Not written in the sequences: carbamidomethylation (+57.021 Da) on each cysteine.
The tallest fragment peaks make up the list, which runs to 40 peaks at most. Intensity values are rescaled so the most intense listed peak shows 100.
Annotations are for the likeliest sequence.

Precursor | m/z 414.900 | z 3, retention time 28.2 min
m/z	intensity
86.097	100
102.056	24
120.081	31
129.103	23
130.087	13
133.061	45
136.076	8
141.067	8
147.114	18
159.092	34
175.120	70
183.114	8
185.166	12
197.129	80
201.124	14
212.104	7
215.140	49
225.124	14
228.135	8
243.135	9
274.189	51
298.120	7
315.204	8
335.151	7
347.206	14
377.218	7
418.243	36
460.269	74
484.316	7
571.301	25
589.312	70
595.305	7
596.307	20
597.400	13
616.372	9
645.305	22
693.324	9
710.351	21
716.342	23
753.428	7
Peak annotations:
147.114: y1
616.372: y6
753.428: y7
377.218: y7++
129.103: y1-H2O
130.087: y1-NH3
484.316: y5-NH3
86.097: imm. L/I
120.081: imm. F
Peptide call: IGTAFHDGALLK [0.90]
Calculated monoisotopic mass: 1241.6768 Da; Matched intensity: 21%; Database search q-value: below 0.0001; Precursor neutral mass: 1241.678 Da

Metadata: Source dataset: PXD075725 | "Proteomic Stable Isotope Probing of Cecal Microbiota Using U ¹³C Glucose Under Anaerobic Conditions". Conditions of this sample: organism: mouse cecal microbiota; treatment: 100% U-13C glucose labelling; medium: deoxygenated M9 medium with 0.3 g/L sodium thioglycolate; setting: anaerobic incubation. enzyme=trypsin. The fragmentation method was HCD, and the measurements were made on Orbitrap Fusion Lumos.